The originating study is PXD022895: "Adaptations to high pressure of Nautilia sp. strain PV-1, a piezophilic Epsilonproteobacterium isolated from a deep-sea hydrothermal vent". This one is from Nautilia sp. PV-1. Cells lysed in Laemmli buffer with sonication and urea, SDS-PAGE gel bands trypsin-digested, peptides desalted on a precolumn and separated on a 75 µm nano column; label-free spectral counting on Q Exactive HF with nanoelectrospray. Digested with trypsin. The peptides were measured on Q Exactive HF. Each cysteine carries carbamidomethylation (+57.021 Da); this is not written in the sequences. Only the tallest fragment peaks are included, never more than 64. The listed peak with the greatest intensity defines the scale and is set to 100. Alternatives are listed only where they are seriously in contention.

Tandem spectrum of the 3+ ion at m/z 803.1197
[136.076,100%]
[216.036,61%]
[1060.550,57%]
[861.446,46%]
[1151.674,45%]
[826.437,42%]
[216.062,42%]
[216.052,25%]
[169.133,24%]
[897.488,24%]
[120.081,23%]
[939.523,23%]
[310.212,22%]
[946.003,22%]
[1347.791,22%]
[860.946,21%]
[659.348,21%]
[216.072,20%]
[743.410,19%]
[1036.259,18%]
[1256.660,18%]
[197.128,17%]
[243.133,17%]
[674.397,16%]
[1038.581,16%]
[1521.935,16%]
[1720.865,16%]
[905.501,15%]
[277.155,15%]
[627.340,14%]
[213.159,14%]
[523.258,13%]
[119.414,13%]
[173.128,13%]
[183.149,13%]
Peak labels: 826.437 y7, 939.523 y8 +L, 1038.581 y9 +V, 1151.674 y10 +L, 1347.791 y12 +PV, 674.397 y12++, 743.410 b7, 897.488 b9 +PG, 1060.550 b10 +Y, 1256.660 b12 +PV, 169.133 int PV-CO, 197.128 int PV, 213.159 int VL, 310.212 int PVL, 136.076 immonium Y
Rank 1: KVAEMALPGYPVLVLSDIHNLK, 90%
Modifications: none | Molecular formula: C111H183N27O30S | Monoisotopic mass: 2406.3345 Da | Precursor mass error: +1.2 ppm | Matched intensity: 51% | Backbone bonds with an ion: 7 of 21 | Protein: Secretion protein HlyD (NAMH_1439, B9L643) | Measured neutral mass: 2406.337 Da | Order not shown by the fragments: K1-L7, P8-G9, P11-V12, S16-K22